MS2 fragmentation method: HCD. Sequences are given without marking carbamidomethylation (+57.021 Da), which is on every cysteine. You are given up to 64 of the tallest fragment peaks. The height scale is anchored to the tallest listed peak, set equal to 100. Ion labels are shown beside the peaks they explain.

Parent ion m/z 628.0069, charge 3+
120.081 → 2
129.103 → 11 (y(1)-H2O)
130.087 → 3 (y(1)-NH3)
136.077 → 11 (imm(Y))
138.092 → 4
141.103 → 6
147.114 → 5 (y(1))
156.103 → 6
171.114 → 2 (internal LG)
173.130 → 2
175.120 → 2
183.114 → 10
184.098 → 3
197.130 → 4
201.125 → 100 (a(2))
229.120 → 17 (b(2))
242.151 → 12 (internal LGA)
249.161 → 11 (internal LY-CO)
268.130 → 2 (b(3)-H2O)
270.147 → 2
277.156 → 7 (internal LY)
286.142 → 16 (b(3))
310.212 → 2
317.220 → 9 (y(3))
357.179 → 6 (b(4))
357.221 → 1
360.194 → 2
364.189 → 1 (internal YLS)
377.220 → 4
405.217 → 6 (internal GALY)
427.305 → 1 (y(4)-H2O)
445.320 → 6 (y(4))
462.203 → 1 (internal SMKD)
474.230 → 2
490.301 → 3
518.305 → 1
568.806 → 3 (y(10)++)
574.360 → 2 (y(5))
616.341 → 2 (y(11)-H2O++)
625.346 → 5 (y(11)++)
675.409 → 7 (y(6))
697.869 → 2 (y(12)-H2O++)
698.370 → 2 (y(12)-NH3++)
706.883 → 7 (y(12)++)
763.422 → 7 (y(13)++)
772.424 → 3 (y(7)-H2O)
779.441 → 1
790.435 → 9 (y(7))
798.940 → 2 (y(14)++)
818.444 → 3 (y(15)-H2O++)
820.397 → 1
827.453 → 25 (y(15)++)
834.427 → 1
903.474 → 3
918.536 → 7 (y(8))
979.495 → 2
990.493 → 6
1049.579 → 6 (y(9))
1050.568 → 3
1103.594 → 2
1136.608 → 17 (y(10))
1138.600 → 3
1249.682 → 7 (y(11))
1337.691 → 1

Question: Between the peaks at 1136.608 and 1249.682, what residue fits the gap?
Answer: The step is 113.074; leucine or isoleucine (L/I) has residue mass 113.084 and matches it.

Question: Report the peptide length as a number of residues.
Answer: The peptide has 17 residues.

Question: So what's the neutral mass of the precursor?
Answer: The neutral mass is 1880.999 Da, from (m/z − 1.00728) × 3.

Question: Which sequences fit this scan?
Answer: DLGALYLSMKDTEKGIK
Chance of being right: 99%

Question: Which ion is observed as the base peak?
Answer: The peak at m/z 201.125 comes from a(2), that is, the first 2 residues (DL), charge 1+, minus CO.

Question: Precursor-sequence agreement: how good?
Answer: +3.8 ppm, based on a calculated m/z of 628.0045.